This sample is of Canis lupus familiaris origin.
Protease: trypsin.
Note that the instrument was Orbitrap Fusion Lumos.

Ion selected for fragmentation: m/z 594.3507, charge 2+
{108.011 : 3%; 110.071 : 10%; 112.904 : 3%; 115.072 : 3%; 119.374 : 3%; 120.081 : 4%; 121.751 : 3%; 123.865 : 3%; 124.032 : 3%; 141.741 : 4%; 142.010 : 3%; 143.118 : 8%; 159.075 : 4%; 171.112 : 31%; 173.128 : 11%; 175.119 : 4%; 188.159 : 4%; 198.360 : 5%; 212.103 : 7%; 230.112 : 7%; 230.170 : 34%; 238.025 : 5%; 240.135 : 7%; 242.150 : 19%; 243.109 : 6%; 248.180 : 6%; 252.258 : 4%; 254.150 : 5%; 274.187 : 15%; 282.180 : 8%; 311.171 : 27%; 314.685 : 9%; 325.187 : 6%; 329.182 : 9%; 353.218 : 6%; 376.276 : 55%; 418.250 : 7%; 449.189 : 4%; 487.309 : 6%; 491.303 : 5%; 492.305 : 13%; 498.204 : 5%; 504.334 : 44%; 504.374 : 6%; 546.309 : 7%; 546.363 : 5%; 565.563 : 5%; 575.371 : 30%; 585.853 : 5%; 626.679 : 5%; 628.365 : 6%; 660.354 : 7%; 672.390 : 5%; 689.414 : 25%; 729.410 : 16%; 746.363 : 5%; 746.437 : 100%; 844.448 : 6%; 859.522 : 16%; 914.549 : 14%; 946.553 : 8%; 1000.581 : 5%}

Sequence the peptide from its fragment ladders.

In neutral form, the 2+ precursor at m/z 594.3507 has a mass of 1186.687 Da.

y-ion ladder, read starting at the C-terminus, from H2O plus a proton (19.018):
y1 376.276: +357.258 = K(+229.16)
y2 504.334: +128.058 = Q
y3 575.371: +71.037 = A
y4 689.414: +114.043 = N
y5 746.437: +57.023 = G
y6 859.522: +113.085 = L/I
y7 946.553: +87.031 = S
Beyond the last y ion, up to the whole peptide (MH+): 241.14 = possibly L/I + Q

From the N-terminus, the b series, with one proton (1.007) as its origin:
b2 171.112: +170.105 = possibly A + V, or G + L/I
b3 242.150: +71.038 = A
b4 329.182: +87.032 = S

The steps fix {170.105}ASLGNAQK(tmt), where a mass stands for residues that they leave open. Leu and Ile weigh the same, so both are written L.

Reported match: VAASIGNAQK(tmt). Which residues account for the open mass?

VA weighs 170.106, for the gap of 170.105.
Peptide mass: 1186.687 Da (calculated).

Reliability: very strong
Fragment annotation:
  376.276 y1+
  504.334 y2+
  575.371 y3+
  689.414 y4+
  746.437 y5+
  859.522 y6+
  946.553 y7+
  171.112 b2+
  242.150 b3+
  329.182 b4+
  487.309 y2-NH3+
  672.390 y4-NH3+
  729.410 y5-NH3+
  311.171 b4-H2O+
  143.118 a2+
  159.075 internal AS
  212.103 internal AAS-H2O
  230.112 internal AAS
  243.109 internal GNA
  230.170 whole tag